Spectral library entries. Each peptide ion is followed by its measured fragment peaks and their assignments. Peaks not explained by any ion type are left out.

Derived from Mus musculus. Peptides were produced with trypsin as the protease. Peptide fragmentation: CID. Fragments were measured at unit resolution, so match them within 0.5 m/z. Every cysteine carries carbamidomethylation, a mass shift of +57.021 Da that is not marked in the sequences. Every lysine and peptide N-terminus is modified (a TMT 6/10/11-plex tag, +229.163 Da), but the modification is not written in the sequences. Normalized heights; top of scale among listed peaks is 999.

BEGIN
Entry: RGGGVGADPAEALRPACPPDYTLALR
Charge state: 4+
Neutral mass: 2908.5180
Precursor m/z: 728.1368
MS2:
392.83 / 22 <b7(2+)>
450.37 / 862 <b8(2+)>
513.09 / 34 <b14(3+)>
523.45 / 62 <y9(2+)>
534.43 / 23 <b10(2+)>
598.97 / 50 <b11(2+)>
622.47 / 51 <b17(3+)>
671.17 / 44 <y18(3+)>
696.27 / 32 <b6-17>
736.30 / 61 <y6>
737.29 / 19 <y6 isotope>
857.71 / 98 <y15(2+)>
899.32 / 50 <b8>
900.42 / 17 <b8 isotope>
922.28 / 70 <y16(2+)>
1006.31 / 999 <y18(2+)>
END
Confidence in the match: firm

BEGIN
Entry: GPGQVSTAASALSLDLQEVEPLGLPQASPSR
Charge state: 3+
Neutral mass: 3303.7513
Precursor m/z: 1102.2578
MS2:
359.10 / 76 <y3>
668.25 / 78 <b5>
742.20 / 920 <y7>
743.26 / 322 <y7 isotope>
855.27 / 128 <y8>
912.27 / 280 <y9>
927.39 / 84 <b8>
977.72 / 283 <b18(2+)>
998.33 / 156 <b9>
999.46 / 103 <b9 isotope>
1018.47 / 152 <y19(2+) or b19-18(2+)>
1027.29 / 258 <b19(2+)>
1083.37 / 141 <b20-18(2+) or b20-17(2+)>
1085.27 / 63 <b10>
1092.17 / 74 <b20(2+)>
1122.51 / 776 <y11>
1123.57 / 555 <y11 isotope>
1156.48 / 100 <b11>
1157.32 / 73 <b11 isotope>
1197.27 / 166 <b22(2+)>
1225.73 / 118 <b23(2+)>
1251.44 / 399 <y12>
1252.35 / 262 <y12 isotope>
1269.54 / 470 <b12>
1270.52 / 245 <b12 isotope>
1282.45 / 999 <b24(2+)>
1350.49 / 70 <y13>
1430.66 / 415 <b27(2+)>
1469.57 / 213 <b14>
1470.60 / 195 <b14 isotope>
1474.12 / 117 <b28(2+)>
1479.55 / 67 <y14>
1697.70 / 86 <b16>
END
Confidence in the match: firm

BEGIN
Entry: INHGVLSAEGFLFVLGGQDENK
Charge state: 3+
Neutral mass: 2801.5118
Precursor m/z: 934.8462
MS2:
490.13 / 25 <y2>
677.99 / 88 <b11(2+)>
734.33 / 296 <y4 or b12(2+)>
807.98 / 334 <b13(2+)>
857.47 / 712 <b14(2+)>
914.15 / 999 <b15(2+)>
919.40 / 265 <y6>
920.33 / 139 <y6 isotope>
942.85 / 130 <b16(2+)>
971.54 / 91 <b17(2+)>
976.11 / 408 <y7>
977.28 / 233 <y7 isotope>
1021.35 / 51 <b8>
1035.41 / 254 <b18(2+)>
1089.20 / 88 <y8>
1090.28 / 72 <y8 isotope>
1214.05 / 39 <b21(2+)>
1335.49 / 24 <y10>
1336.52 / 32 <b11-18>
END
Confidence in the match: firm